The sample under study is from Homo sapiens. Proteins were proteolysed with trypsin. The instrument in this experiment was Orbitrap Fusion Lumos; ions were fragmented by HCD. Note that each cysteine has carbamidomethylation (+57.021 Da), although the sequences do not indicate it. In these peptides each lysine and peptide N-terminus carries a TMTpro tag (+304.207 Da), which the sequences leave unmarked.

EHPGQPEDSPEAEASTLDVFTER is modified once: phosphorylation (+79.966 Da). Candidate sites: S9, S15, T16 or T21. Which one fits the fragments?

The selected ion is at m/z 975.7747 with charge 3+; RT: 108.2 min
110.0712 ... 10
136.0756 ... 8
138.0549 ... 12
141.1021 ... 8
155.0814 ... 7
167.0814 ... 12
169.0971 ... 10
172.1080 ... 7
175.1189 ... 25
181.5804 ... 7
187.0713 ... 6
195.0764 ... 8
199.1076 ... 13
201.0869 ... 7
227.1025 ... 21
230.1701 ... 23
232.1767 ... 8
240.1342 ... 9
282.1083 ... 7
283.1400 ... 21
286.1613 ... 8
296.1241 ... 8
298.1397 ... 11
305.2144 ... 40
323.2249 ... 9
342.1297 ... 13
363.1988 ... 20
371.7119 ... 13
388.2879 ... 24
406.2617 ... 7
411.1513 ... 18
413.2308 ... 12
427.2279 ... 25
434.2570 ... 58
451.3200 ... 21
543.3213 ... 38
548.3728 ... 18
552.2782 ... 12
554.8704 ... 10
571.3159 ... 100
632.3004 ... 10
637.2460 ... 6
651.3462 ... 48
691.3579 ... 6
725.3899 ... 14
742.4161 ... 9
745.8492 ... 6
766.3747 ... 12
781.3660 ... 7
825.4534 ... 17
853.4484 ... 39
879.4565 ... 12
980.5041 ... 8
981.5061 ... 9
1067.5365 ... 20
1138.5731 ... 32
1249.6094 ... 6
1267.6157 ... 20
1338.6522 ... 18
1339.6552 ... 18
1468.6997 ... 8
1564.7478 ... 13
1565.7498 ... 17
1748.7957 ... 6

Site = S9; peptide = EHPGQPEDS[Phospho]PEAEASTLDVFTER. The ion evidence from y9 at 1067.5365, y10 at 1138.5731 and y11 at 1267.6157 matches a modified S9 and not a modification on S15. Compatible with y9 at 1067.5365, y10 at 1138.5731 and y11 at 1267.6157: S9. Not compatible: T16. Agreement with y5 at 651.3462, y10 at 1138.5731 and y11 at 1267.6157 is found for S9 but not for T21.

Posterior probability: 0.99
Explained peaks: immonium H = 110.0712, internal PG = 155.0814, y1 = 175.1189, internal PE-CO = 199.1076, internal EA = 201.0869, internal PE = 227.1025, internal PGQ = 283.1400, b2++ = 286.1613, internal PEA = 298.1397, tag ion = 305.2144, internal PED = 342.1297, b4++ = 363.1988, a1 = 406.2617, b5++ = 427.2279, b1 = 434.2570, a2 = 543.3213, y4 = 552.2782, b2 = 571.3159, b9-H3PO4++ = 632.3004, y5 = 651.3462, b4 = 725.3899, y6 = 766.3747, a5 = 825.4534, b5 = 853.4484, y7 = 879.4565, y8 = 980.5041, y8 iso1 = 981.5061, y9 = 1067.5365, y10 = 1138.5731, y11-H2O = 1249.6094, y11 = 1267.6157, y12 = 1338.6522, y12 iso1 = 1339.6552, y14 = 1564.7478, y14 iso1 = 1565.7498, y16-H3PO4 = 1748.7957